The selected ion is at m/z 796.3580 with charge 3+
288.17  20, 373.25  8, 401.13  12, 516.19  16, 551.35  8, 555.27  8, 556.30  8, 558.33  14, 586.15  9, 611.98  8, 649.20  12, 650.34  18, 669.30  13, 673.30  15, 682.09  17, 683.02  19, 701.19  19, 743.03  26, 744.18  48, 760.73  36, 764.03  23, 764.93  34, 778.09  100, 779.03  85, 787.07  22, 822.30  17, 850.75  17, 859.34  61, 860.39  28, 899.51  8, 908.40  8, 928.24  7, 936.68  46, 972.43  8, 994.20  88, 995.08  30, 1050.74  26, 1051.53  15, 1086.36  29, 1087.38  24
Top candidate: SEAIDGNGEIKGEN[Deamidated]IDADNDGPR - 0.90 or SEAIDGN[Deamidated]GEIKGENIDADNDGPR - 0.05
The site of the modification is ambiguous.
Formula: C95H151N29O43
Theoretical neutral mass: 2386.0521 Da
Matched intensity: 54%
Cleavages seen: 12 of 22
Source protein: Transcription regulatory protein SNF2 (SNF2, P22082)
Location: 1395-1417
Taxon: Saccharomyces cerevisiae
Observed mass: 2386.052 Da
Order not fixed by the main ion series: S1-E2, G8-I10, K11-G12, E13-N14, D16-A17, N19-R23
Assigned peaks for the leading candidate: 288.17 = b3 | 401.13 = b4 | 516.19 = b5 | 555.27 = b6-H2O | 558.33 = y5 | 586.15 = b12^2 | 669.30 = b7-H2O | 673.30 = y6 | 701.19 = y13^2 | 744.18 = y7 or b8 | 764.93 = b15^2 | 822.30 = y15^2 or b16^2 | 850.75 = y16^2 | 859.34 = y8 | 860.39 = y8 13C | 908.40 = y17^2 | 928.24 = y18-NH3^2 | 936.68 = y18^2 | 972.43 = y9 | 994.20 = y19^2 | 1050.74 = y20^2 | 1086.36 = y21^2

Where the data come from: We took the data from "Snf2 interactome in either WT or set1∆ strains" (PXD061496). Taxonomy: Saccharomyces cerevisiae. Sample conditions: material: Snf2-GFP affinity purification; extract: GFP nanobody pull-down, in-gel trypsin digest. Digest: trypsin. Mass spectrometer: Orbitrap Fusion. Fragment m/z values are accurate only to about 0.5.